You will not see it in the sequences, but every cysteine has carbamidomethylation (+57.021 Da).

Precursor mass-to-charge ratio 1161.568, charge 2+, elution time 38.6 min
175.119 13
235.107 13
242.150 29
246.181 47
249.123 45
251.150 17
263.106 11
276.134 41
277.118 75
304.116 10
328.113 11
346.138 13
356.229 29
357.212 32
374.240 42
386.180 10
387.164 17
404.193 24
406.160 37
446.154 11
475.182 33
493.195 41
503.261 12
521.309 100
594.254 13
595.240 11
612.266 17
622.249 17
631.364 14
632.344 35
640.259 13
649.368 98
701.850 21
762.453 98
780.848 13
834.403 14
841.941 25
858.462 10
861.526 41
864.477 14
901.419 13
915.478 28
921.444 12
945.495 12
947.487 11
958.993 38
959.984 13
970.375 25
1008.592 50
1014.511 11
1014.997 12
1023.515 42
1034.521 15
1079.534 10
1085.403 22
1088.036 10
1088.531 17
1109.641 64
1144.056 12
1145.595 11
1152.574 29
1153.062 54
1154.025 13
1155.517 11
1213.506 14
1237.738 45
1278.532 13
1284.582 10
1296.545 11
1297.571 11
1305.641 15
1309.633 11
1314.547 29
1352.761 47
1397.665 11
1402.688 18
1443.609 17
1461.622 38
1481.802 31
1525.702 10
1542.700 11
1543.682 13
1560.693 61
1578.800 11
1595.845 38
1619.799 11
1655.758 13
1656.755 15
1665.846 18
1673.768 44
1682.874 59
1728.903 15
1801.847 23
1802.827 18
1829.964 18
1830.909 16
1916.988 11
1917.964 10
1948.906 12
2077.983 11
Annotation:
246.181: y(2) +VK
374.240: y(3) +Q
521.309: y(4) +F
649.368: y(5) +Q
762.453: y(6) +I
861.526: y(7) +V
1008.592: y(8) +F
1109.641: y(9) +T
1237.738: y(10) +K
1352.761: y(11) +D
1481.802: y(12) +E
1595.845: y(13) +N
1682.874: y(14) +S
841.941: y(14)(2+)
1829.964: y(15) +F
915.478: y(15)(2+)
1916.988: y(16) +S
958.993: y(16)(2+)
1023.515: y(17)(2+) +E
1088.036: y(18)(2+) +E
277.118: b(2) +FE
406.160: b(3) +E
493.195: b(4) +S
640.259: b(5) +F
970.375: b(8) +SNE
1085.403: b(9) +D
1213.506: b(10) +K
1314.547: b(11) +T
1461.622: b(12) +F
1560.693: b(13) +V
780.848: b(13)(2+)
1673.768: b(14) +I
1801.847: b(15) +Q
901.419: b(15)(2+)
1948.906: b(16) +F
1088.531: b(18)(2+) +QV
356.229: y(3)-H2O
357.212: y(3)-NH3
632.344: y(5)-NH3
1578.800: y(13)-NH3
1665.846: y(14)-NH3
1014.511: y(17)-H2O(2+)
1014.997: y(17)-NH3(2+)
1079.534: y(18)-NH3(2+)
475.182: b(4)-H2O
622.249: b(5)-H2O
1296.545: b(11)-H2O
1443.609: b(12)-H2O
1542.700: b(13)-H2O
1543.682: b(13)-NH3
1655.758: b(14)-H2O
1656.755: b(14)-NH3
249.123: a(2)
612.266: a(5)
1152.574: parent-H2O(2+)
1153.062: parent-NH3(2+)
235.107: internal SF
242.150: internal IQ
276.134: internal QF
404.193: internal QFQ
446.154: internal SNED
503.261: internal QFQV
Proposed sequence: FEESFSNEDKTFVIQFQVK
Reliability: very strong
Mods: none
Elemental formula: C107H156N24O34
Measured neutral mass: 2321.121 Da
Order not fixed by the main ion series: none

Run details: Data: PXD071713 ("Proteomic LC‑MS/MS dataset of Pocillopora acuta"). Organism: Pocillopora acuta. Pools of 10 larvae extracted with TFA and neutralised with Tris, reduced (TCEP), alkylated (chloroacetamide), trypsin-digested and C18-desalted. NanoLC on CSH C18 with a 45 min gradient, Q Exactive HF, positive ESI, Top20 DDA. Sample details: material: whole larvae (pool of 10); time: stage 4 settler. The digestion used trypsin. Fragmentation: HCD; instrument: Q Exactive HF.